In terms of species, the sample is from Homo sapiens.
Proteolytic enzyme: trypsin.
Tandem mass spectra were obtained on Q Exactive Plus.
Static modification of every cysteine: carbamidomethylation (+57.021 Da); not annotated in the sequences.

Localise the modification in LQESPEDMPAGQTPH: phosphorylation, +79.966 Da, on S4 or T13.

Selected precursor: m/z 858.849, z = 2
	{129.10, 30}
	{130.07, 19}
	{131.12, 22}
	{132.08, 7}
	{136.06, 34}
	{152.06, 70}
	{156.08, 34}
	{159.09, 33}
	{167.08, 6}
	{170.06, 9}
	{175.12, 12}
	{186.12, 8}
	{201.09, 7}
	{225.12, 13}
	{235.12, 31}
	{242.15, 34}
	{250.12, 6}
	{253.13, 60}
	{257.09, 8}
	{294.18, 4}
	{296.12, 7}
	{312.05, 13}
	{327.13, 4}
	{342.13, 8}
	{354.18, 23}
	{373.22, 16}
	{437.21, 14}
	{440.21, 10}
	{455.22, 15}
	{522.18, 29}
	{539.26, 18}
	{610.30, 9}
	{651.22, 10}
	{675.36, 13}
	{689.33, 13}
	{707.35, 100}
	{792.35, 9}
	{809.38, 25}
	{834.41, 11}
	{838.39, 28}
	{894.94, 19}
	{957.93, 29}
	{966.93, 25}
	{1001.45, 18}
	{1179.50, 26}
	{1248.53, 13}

The modified site is S4, giving LQES(ph)PEDMPAGQTPH. It is S4, and not T13, that fits y7 at 707.35, y8 at 838.39 and y11 at 1179.50.

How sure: firm, 99%
Fragment assignments: 156.08 y1, 253.13 y2, 354.18 y3, 539.26 y5, 610.30 y6, 707.35 y7, 838.39 y8, 1179.50 y11, 242.15 b2, 235.12 y2-H2O, 689.33 y7-H2O, 1248.53 y12-H3PO4, 225.12 b2-NH3, 440.21 b4-H3PO4, 342.13 internal-PED, 455.22 internal-PAGQT